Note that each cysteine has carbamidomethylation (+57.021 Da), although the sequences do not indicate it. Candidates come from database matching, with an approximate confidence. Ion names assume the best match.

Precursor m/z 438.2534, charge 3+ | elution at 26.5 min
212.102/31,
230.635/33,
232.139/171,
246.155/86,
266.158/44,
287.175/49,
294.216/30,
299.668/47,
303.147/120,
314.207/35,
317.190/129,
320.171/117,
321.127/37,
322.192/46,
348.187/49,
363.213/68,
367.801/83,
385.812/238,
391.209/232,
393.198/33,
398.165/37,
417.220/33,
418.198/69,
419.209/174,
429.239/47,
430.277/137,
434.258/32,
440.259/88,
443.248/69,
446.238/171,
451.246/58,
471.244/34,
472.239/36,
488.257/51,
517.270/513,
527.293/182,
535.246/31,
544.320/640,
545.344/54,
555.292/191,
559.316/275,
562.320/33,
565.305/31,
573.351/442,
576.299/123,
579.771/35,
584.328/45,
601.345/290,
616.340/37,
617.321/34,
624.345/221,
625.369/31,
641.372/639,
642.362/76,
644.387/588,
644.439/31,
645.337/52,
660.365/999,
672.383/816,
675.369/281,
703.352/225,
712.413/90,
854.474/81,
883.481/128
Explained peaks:
212.102: int. PN
246.155: y2
303.147: b2-NH3
317.190: y3
320.171: b2
363.213: a3
391.209: b3
430.277: y4
488.257: b4
527.293: y5-NH3
544.320: y5
573.351: a5
601.345: b5
624.345: y6-NH3
641.372: y6
644.387: a6
672.383: b6
712.413: y7
883.481: b8
Interpretation: YRAPLAPNIAAR
Probability correct: 80%
Runners-up: YRAPLAPNLAAR (20%)
I/L variants: identical fragment masses.
Neutral mass: 1311.738 Da

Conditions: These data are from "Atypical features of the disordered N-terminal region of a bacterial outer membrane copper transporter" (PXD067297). Sample source (organism): Caulobacter vibrioides NA1000. Experimental condition: strain: NA1000; medium: PYE. The digest was prepared with trypsin. Source instrument: timsTOF Pro.